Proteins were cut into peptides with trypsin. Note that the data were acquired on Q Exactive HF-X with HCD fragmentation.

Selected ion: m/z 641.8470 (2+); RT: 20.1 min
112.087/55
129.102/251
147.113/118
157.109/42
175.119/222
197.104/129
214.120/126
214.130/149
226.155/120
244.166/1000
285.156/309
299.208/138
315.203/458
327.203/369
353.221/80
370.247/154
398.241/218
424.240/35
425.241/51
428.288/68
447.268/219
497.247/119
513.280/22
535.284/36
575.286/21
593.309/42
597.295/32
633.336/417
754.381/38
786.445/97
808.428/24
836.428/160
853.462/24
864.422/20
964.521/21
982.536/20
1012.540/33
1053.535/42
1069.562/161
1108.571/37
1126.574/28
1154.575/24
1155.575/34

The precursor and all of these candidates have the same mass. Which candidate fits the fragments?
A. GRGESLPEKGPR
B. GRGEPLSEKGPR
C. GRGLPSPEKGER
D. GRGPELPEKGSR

D = GRGPELPEKGSR.

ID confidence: confident, 99%
Peaks accounted for: 175.119 y1; 447.268 y4; 786.445 y7; 1012.540 y9; 1069.562 y10; 535.284 y10++; 214.130 b2; 497.247 b5; 836.428 b8; 964.521 b9; 1108.571 b11; 157.109 y1-H2O; 197.104 b2-NH3; 593.309 b6-NH3; 808.428 a8; 633.336 p-NH3++; 112.087 Imm-R-NH3